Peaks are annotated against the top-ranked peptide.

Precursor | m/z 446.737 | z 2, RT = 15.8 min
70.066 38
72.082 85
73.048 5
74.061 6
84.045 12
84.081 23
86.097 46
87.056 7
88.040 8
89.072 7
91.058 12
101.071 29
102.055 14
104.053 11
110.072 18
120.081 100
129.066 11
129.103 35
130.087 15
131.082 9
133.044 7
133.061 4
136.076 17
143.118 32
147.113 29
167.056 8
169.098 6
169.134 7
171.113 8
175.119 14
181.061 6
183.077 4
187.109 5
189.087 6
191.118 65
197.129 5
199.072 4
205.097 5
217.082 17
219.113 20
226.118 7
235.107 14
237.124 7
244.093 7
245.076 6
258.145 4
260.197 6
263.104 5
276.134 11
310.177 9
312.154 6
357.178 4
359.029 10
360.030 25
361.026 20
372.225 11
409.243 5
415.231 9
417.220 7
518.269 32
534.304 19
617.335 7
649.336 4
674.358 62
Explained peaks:
| m/z | ion |
|---|---|
| 175.119 | y1 |
| 417.220 | y3 |
| 518.269 | y4 |
| 617.335 | y5 |
| 674.358 | y6 |
| 219.113 | b2 |
| 276.134 | b3 |
| 191.118 | a2 |
| 258.145 | internal GVT |
| 72.082 | Imm-V |
| 74.061 | Imm-T |
| 84.045 | Imm-Q-NH3 |
| 87.056 | Imm-N |
| 101.071 | Imm-Q |
| 120.081 | Imm-F |
Ranked matches: {"AFGVTQNR": 0.99}
Monoisotopic mass: 891.4563 Da
Explained intensity: 44%
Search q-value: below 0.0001
Stretches of unproven order: A1-F2, Q6-N7

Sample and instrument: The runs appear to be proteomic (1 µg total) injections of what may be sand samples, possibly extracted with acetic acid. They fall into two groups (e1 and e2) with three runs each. The digestion used trypsin. The spectra were recorded with HCD fragmentation.